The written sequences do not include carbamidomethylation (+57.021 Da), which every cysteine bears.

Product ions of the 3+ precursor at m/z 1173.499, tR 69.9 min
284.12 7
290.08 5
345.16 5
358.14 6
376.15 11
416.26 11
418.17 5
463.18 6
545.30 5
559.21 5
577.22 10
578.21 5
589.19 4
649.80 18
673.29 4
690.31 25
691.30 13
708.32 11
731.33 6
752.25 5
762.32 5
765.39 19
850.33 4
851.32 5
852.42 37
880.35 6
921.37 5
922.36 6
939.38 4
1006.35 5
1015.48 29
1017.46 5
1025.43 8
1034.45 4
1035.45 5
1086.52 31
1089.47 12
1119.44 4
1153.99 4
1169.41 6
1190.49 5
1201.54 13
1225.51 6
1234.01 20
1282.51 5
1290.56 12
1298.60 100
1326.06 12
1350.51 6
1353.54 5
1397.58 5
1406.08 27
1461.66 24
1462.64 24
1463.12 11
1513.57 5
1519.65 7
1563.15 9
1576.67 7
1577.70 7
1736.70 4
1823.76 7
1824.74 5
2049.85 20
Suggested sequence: ETYSNLCALCEKPESCDYPDAYSGYEGALR
Confidence: 99%
Next best: -
PTMs: only the fixed ones | Chemical formula: C149H220N38O55S3 | Calculated monoisotopic mass: 3517.4748 Da | Bonds covered: 23 of 29 | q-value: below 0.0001 | Organism: Nasonia vitripennis | Observed mass: 3517.475 Da | Stretches of unproven order: E1-Y3, P13-E14, G27-R30
Fragment assignments:
284.12 7 int. PDA
290.08 5 int. CE
345.16 5 int. LCA
358.14 6 unassigned
376.15 11 b3-H2O
416.26 11 y4
418.17 5 int. CEK
463.18 6 b4-H2O
545.30 5 y5
559.21 5 unassigned
577.22 10 b5-H2O
578.21 5 b5-NH3
589.19 4 int. PESCD
649.80 18 y12++
673.29 4 unassigned
690.31 25 b6-H2O
691.30 13 b6-NH3
708.32 11 b6
731.33 6 y13++
752.25 5 int. PESCDY
762.32 5 unassigned
765.39 19 y7
850.33 4 b7-H2O
851.32 5 b7-NH3
852.42 37 y8
880.35 6 unassigned
921.37 5 b8-H2O
922.36 6 b8-NH3
939.38 4 b8
1006.35 5 unassigned
1015.48 29 y9
1017.46 5 unassigned
1025.43 8 y18++
1034.45 4 b9-H2O
1035.45 5 b9-NH3
1086.52 31 y10
1089.47 12 y19++
1119.44 4 unassigned
1153.99 4 y20++
1169.41 6 unassigned
1190.49 5 unassigned
1201.54 13 y11
1225.51 6 y21-NH3++
1234.01 20 y21++
1282.51 5 unassigned
1290.56 12 y22++
1298.60 100 y12
1326.06 12 y23++
1350.51 6 unassigned
1353.54 5 unassigned
1397.58 5 unassigned
1406.08 27 b24++
1461.66 24 y13
1462.64 24 y25++
1463.12 11 unassigned
1513.57 5 unassigned
1519.65 7 y26++
1563.15 9 y27++
1576.67 7 y14
1577.70 7 unassigned
1736.70 4 y15
1823.76 7 y16
1824.74 5 unassigned
2049.85 20 y18

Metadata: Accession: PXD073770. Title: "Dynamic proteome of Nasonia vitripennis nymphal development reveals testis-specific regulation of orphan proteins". Species sampled: Nasonia vitripennis. Digested with trypsin. Acquisition instrument: Q Exactive HF.